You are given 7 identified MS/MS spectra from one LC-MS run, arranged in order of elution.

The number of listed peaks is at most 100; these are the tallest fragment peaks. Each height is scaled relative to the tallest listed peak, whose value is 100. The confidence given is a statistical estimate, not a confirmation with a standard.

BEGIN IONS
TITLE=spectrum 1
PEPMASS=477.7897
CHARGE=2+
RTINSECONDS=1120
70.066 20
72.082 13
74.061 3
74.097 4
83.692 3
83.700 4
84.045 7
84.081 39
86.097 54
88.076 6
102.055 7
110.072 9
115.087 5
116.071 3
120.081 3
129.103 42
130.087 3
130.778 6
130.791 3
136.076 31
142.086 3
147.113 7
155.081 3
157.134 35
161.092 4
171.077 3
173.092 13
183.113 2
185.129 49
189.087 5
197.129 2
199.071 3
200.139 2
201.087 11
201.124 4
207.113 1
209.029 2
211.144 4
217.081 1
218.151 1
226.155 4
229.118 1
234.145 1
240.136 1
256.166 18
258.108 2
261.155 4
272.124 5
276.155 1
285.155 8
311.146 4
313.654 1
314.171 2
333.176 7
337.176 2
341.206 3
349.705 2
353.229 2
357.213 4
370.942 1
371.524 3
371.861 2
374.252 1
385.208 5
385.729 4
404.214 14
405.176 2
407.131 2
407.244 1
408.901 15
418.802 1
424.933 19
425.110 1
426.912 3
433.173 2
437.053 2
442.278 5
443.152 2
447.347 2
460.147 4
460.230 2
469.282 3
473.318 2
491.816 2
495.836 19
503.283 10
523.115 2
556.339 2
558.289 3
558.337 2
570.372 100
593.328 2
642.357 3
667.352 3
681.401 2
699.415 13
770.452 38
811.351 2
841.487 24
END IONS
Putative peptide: LAAEPVRAK
Match probability: 99%
Competing matches: none in contention
Modifications: none; Intensity explained: 65%; Bond coverage: 8 of 8; Protein match: UBX domain-containing protein 6 (UBXN6, Q9BZV1); Species: Homo sapiens; Measured neutral mass: 953.565 Da; Stretches of unproven order: none
Annotation: immonium P (70.07) | immonium V (72.08) | immonium E-H2O (84.05) | immonium K-NH3 (84.08) | immonium L/I (86.10) | immonium E (102.06) | y1-H2O+ (129.10) | y1-NH3+ (130.09) | y1+ (147.11) | a2+ (157.13) | internal AE-CO (173.09) | b2+ (185.13) | internal PV (197.13) | y2-H2O+ (200.14) | internal AE (201.09) | y2-NH3+ (201.12) | y2+ (218.15) | b3+ (256.17) | internal AAE (272.12) | y6-H2O++ (341.21) | internal PVR (353.23) | a4+ (357.21) | y3+ (374.25) | b4+ (385.21) | y7++ (385.73) | precursor-NH3++ (469.28) | y4+ (473.32) | y5+ (570.37) | y6-H2O+ (681.40) | y6+ (699.42) | y7+ (770.45) | y8+ (841.49)

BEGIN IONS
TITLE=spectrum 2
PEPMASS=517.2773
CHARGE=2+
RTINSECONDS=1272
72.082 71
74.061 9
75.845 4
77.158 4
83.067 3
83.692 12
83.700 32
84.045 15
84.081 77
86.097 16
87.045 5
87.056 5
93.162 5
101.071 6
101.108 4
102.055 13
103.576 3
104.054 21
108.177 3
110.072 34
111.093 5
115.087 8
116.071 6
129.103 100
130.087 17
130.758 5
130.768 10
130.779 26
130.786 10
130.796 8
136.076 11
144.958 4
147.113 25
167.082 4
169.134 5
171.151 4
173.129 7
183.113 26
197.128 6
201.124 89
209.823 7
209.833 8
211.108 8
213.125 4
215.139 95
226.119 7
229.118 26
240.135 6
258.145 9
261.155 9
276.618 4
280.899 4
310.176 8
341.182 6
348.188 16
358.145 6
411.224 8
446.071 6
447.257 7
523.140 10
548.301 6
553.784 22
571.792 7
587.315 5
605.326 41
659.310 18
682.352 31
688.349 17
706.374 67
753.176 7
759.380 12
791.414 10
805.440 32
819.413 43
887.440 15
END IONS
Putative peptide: EVVTGTVSNK
Match probability: 90%
Competing matches: none in contention
Modifications: none; Intensity explained: 53%; Bond coverage: 8 of 9; Protein match: WD repeat-containing protein 81 (WDR81, Q562E7); Species: Homo sapiens; Measured neutral mass: 1032.540 Da; Stretches of unproven order: E1-V2
Annotation: immonium V (72.08) | immonium T (74.06) | immonium E-H2O (84.05) | immonium K-NH3 (84.08) | immonium N (87.06) | immonium K (101.11) | a1+ (102.06) | y1-H2O+ (129.10) | y1-NH3+ (130.09) | y1+ (147.11) | a2+ (201.12) | b2-H2O+ (211.11) | b2+ (229.12) | internal VTG-H2O (240.14) | internal VTG (258.15) | y2+ (261.16) | b3-H2O+ (310.18) | y3+ (348.19) | b4-H2O+ (411.22) | y4+ (447.26) | y5+ (548.30) | y6-H2O+ (587.32) | y6+ (605.33) | y7+ (706.37) | y8+ (805.44) | b9+ (887.44)

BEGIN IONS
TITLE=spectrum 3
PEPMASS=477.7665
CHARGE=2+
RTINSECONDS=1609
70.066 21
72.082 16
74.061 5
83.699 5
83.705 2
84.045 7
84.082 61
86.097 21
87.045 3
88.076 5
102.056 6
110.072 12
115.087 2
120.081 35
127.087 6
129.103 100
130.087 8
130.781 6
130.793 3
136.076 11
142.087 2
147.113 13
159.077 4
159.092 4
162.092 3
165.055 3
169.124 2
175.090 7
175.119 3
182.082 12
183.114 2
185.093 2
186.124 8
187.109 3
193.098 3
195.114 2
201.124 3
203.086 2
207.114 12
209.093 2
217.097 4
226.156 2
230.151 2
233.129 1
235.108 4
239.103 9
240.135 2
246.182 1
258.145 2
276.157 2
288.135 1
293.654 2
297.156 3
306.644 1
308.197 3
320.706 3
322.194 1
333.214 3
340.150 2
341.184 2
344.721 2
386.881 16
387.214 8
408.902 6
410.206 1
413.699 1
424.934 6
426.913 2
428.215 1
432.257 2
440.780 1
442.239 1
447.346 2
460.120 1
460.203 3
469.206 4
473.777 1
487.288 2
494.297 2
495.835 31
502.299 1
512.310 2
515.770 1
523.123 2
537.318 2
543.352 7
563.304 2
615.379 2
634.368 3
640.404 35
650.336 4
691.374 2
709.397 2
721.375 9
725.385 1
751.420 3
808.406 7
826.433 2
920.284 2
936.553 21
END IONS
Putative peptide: KTKSGLTGY
Match probability: 90%
Competing matches: none in contention
Modifications: none; Intensity explained: 19%; Bond coverage: 6 of 8; Protein match: Signal recognition particle subunit SRP68 (SRP68, Q9UHB9); Species: Homo sapiens; Measured neutral mass: 953.518 Da; Stretches of unproven order: K3-G5
Annotation: immonium T (74.06) | immonium K-NH3 (84.08) | immonium L/I (86.10) | immonium Y (136.08) | y1+ (182.08) | b2+ (230.15) | y2+ (239.10) | b6++ (308.20) | y3+ (340.15) | b5+ (502.30) | b6+ (615.38) | y7+ (725.39) | y8+ (826.43)

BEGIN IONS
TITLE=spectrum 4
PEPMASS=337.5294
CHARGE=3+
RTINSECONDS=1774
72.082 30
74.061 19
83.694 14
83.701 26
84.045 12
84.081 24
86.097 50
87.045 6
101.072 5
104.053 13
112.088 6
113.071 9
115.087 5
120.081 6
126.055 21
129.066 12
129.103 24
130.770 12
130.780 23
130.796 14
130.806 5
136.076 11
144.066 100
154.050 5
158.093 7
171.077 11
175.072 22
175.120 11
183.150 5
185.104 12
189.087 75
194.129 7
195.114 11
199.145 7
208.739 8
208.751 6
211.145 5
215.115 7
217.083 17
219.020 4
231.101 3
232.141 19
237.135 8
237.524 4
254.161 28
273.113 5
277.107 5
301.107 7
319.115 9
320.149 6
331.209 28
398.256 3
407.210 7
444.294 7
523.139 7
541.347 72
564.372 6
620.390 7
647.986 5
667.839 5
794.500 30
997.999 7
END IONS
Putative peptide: DTPRPLVGR
Match probability: 99%
Competing matches: none in contention
Modifications: none; Intensity explained: 41%; Bond coverage: 6 of 8; Protein match: Serine/threonine-protein kinase mTOR (MTOR, P42345); Species: Homo sapiens; Measured neutral mass: 1009.566 Da; Stretches of unproven order: D1-T2, P3-R4
Annotation: immonium V (72.08) | immonium T (74.06) | immonium L/I (86.10) | immonium R-NH3 (112.09) | y1-NH3+ (158.09) | y1+ (175.12) | a2+ (189.09) | y2-NH3+ (215.12) | b2+ (217.08) | y2+ (232.14) | y3+ (331.21) | y4+ (444.29) | y5+ (541.35) | internal PRPLVG (620.39) | y7+ (794.50)

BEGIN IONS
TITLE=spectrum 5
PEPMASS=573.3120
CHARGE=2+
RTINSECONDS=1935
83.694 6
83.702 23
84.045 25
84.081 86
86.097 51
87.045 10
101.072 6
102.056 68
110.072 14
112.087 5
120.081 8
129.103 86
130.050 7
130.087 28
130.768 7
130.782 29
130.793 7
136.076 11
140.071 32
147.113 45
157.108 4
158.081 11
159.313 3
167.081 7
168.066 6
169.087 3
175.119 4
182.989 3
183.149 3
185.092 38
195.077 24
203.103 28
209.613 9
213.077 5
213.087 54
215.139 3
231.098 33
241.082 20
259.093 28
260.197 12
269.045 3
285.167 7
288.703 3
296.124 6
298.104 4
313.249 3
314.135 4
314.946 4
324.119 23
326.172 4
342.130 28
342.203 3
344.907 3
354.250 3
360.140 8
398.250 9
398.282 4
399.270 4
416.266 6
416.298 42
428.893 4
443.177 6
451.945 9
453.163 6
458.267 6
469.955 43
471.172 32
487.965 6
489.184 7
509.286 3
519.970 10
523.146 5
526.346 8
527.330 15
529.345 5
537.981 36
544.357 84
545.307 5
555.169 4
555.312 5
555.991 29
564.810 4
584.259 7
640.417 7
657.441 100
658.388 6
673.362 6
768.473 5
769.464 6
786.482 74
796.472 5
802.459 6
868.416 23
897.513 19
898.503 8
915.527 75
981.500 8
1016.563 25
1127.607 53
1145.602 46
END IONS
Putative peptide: ETEELQRIK
Match probability: 99%
Competing matches: none in contention
Modifications: none; Intensity explained: 63%; Bond coverage: 7 of 8; Protein match: Cytohesin-4 (CYTH4, Q9UIA0); Species: Homo sapiens; Measured neutral mass: 1144.609 Da; Stretches of unproven order: E1-T2
Annotation: immonium E-H2O (84.05) | immonium K-NH3 (84.08) | immonium L/I (86.10) | immonium Q (101.07) | a1+ (102.06) | immonium R-NH3 (112.09) | y1-H2O+ (129.10) | y1-NH3+ (130.09) | y1+ (147.11) | a2+ (203.10) | b2-H2O+ (213.09) | b2+ (231.10) | internal EE-H2O (241.08) | internal EE (259.09) | y2+ (260.20) | internal QR (285.17) | b3-H2O+ (342.13) | b3+ (360.14) | internal LQR (398.25) | y3-NH3+ (399.27) | y3+ (416.30) | y7++ (458.27) | b4-H2O+ (471.17) | b4+ (489.18) | y4-H2O+ (526.35) | y4-NH3+ (527.33) | y4+ (544.36) | b5-H2O+ (584.26) | y5-NH3+ (640.42) | y5+ (657.44) | y6-H2O+ (768.47) | y6-NH3+ (769.46) | y6+ (786.48) | b7-H2O+ (868.42) | y7-H2O+ (897.51) | y7-NH3+ (898.50) | y7+ (915.53) | b8-H2O+ (981.50)

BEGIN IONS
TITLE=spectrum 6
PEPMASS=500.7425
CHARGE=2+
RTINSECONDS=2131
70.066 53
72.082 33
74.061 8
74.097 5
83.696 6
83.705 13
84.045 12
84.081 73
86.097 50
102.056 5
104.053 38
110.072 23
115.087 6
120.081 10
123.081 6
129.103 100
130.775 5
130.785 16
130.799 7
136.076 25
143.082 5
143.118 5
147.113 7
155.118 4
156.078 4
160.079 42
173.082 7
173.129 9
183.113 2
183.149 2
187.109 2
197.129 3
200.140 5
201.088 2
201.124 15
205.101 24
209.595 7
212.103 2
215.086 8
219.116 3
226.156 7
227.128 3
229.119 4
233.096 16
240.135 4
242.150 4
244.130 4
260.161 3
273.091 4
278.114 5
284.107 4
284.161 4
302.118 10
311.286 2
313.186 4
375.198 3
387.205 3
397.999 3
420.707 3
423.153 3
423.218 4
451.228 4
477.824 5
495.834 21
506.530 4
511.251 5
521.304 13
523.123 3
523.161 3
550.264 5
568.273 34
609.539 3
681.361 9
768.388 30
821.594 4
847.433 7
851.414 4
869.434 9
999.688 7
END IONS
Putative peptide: MTSLGSYNK
Match probability: 99%
Competing matches: none in contention
Modifications: none; Intensity explained: 49%; Bond coverage: 6 of 8; Protein match: Sodium- and chloride-dependent taurine transporter (SLC6A6, P31641); Species: Homo sapiens; Measured neutral mass: 999.470 Da; Stretches of unproven order: S6-N8
Annotation: immonium T (74.06) | immonium K-NH3 (84.08) | immonium L/I (86.10) | immonium M (104.05) | y1-H2O+ (129.10) | immonium Y (136.08) | y1+ (147.11) | a2+ (205.10) | b2-H2O+ (215.09) | b2+ (233.10) | y2-NH3+ (244.13) | b3-H2O+ (302.12) | y4+ (511.25) | y5-H2O+ (550.26) | y5+ (568.27) | y6+ (681.36) | y7+ (768.39) | y8+ (869.43)

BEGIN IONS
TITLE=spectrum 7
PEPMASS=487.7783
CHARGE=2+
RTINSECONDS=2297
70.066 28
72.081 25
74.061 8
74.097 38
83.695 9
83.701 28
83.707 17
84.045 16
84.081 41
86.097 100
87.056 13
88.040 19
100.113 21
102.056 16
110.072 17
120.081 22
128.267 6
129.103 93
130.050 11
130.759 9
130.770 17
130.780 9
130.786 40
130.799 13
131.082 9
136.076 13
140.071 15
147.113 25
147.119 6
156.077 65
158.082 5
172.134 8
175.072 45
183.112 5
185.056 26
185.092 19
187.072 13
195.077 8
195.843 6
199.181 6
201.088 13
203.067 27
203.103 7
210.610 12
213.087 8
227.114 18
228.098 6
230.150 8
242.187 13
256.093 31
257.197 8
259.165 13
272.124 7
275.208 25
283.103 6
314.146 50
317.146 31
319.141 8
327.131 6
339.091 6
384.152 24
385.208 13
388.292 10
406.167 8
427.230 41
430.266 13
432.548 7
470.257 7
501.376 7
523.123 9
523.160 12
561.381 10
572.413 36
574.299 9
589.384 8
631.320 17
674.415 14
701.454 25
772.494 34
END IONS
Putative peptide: DSAEALLKK
Match probability: 99%
Competing matches: none in contention
Modifications: none; Intensity explained: 41%; Bond coverage: 8 of 8; Protein match: Spectrin alpha chain, non-erythrocytic 1 (SPTAN1, Q13813); Species: Homo sapiens; Measured neutral mass: 973.542 Da; Stretches of unproven order: none
Annotation: immonium E-H2O (84.05) | immonium K-NH3 (84.08) | immonium L/I (86.10) | a1+ (88.04) | immonium E (102.06) | y1-H2O+ (129.10) | y1+ (147.11) | a2+ (175.07) | b2-H2O+ (185.06) | b2+ (203.07) | b3-H2O+ (256.09) | y2-H2O+ (257.20) | internal AEA (272.12) | y2+ (275.21) | internal AEAL (385.21) | y3+ (388.29) | y8++ (430.27) | y4+ (501.38) | y5+ (572.41) | y6+ (701.45) | y7+ (772.49)

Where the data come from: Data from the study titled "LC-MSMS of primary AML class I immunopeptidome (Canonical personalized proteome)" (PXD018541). Organism: Homo sapiens. There was no protease digestion in this experiment. Tandem mass spectra were obtained on Q Exactive HF.